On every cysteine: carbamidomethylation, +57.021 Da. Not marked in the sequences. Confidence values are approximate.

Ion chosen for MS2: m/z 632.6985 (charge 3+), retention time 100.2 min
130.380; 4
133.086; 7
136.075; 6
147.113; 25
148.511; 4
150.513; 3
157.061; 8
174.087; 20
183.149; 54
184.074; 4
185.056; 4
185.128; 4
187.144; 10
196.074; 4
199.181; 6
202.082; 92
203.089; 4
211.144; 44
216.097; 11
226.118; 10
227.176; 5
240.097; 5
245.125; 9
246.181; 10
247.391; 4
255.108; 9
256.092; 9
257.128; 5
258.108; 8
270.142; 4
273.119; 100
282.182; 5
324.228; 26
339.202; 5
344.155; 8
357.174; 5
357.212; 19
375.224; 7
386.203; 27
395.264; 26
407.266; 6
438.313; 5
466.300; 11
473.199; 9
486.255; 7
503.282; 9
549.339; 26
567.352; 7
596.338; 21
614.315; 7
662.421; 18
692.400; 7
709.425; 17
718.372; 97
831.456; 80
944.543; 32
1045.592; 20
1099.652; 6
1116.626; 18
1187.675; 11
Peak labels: 147.113 (y1 +K), 246.181 (y2 +V), 375.224 (y3 +E), 503.282 (y4 +Q), 718.372 (y6 +SQ), 831.456 (y7 +L), 944.543 (y8 +L), 1045.592 (y9 +T), 1116.626 (y10 +A), 202.082 (b2 +NS), 273.119 (b3 +A), 386.203 (b4 +L), 596.338 (b6 +PI), 709.425 (b7 +L), 357.212 (y3-H2O), 486.255 (y4-NH3), 614.315 (y5-NH3), 184.074 (b2-H2O), 185.056 (b2-NH3), 255.108 (b3-H2O), 256.092 (b3-NH3), 692.400 (b7-NH3), 174.087 (a2), 245.125 (a3), 183.149 (LP-CO internal), 185.128 (AL internal), 199.181 (IL-CO internal), 211.144 (LP internal), 216.097 (SQ internal), 227.176 (IL internal), 240.097 (QE-H2O internal), 257.128 (QQ internal), 258.108 (QE internal), 282.182 (ALP internal), 324.228 (LPI internal), 344.155 (SQQ internal), 357.174 (QEV internal), 395.264 (ALPI internal), 466.300 (PILAA internal), 473.199 (SQQE internal), 567.352 (PILAAT internal), 203.089 (b2 M+1)
Peptide candidates: {"NSALPILAATLLSQQEVK": "very strong, 99%"}
PTMs: none
Chemical formula: C84H146N22O27
Theoretical neutral mass: 1895.0728 Da
Matched intensity: 86%
Bond coverage: 14 of 17
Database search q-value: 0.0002
Neutral mass: 1895.074 Da
Residues the ladder does not order: N1-S2, P5-I6, S13-Q14

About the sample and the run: Proteins were subjected to digestion with trypsin.